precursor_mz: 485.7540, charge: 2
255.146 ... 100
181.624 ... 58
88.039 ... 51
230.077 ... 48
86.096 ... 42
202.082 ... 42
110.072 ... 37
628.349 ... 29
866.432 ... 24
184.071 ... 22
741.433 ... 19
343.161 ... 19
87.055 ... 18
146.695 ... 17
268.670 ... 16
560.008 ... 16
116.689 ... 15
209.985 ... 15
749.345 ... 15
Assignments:
y2 +HV	255.146
y5 +M[Oxidation]LI	628.349
y6 +I	741.433
b2 +ND	230.077
b3 +I	343.161
a1	87.055
a2	202.082
imm. L/I	86.096
imm. D	88.039
imm. H	110.072
Likeliest peptide: NDIM[Oxidation]LIHV [leaning]
Precursor neutral mass: 969.493 Da

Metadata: Species: Arabidopsis thaliana. Sample details: genotype: DCS2 overexpression (YFP tag); treatment: immunoprecipitation bait DCS2 (YFP tag). Proteins were subjected to digestion with trypsin. Instrument used: Orbitrap Fusion. Fragmentation used: HCD.